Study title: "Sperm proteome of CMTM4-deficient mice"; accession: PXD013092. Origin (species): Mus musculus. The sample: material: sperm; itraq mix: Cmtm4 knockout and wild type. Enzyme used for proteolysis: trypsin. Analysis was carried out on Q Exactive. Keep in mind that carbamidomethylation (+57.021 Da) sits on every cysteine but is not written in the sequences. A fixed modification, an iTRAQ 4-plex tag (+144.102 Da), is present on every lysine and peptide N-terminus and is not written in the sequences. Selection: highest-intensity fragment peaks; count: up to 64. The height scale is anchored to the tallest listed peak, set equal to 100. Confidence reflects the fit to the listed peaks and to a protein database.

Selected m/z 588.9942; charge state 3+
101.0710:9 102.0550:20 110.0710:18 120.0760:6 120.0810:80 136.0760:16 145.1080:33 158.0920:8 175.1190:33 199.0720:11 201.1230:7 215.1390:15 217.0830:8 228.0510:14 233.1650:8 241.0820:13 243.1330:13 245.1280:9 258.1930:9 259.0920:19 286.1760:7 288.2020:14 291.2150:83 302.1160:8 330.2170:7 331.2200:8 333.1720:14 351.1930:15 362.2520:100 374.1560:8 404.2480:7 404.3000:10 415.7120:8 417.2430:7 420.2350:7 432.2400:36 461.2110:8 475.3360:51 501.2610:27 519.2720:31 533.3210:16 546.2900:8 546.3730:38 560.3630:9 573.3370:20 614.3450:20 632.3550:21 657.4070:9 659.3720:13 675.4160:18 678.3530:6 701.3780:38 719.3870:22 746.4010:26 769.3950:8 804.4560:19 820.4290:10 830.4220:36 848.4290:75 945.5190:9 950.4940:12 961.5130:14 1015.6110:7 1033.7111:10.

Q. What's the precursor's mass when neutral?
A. Result 1763.961 Da; calc: (m/z − 1.00728) × 3.

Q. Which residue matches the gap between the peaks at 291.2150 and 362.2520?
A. Gap 71.0370: alanine (A), residue mass 71.0371.

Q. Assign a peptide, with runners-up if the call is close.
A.
1. GMVSLSEIEEALAK	99%

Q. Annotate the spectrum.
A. y2 at 362.25 | y1 at 291.22 | b7 at 848.43 | y3 at 475.34 | b6-H2O at 701.38 | y4 at 546.37 | b7-H2O at 830.42 | b3 at 432.24 | cleaved tag at 145.11 | b4 at 519.27 | b4-H2O at 501.26 | b6 at 719.39 | b5 at 632.36 | E immonium at 102.06 | b5-H2O at 614.35 | int(EE) at 259.09 | y6 at 804.46 | y5 at 675.42 | int(EI-CO) at 215.14 | b8 at 961.51 | b2 at 333.17 | int(EE-H2O) at 241.08 | int(EI) at 243.13 | int(SE-H2O) at 199.07 | y5-H2O at 657.41 | int(SE) at 217.08 | a3 at 404.25 | int(SL) at 201.12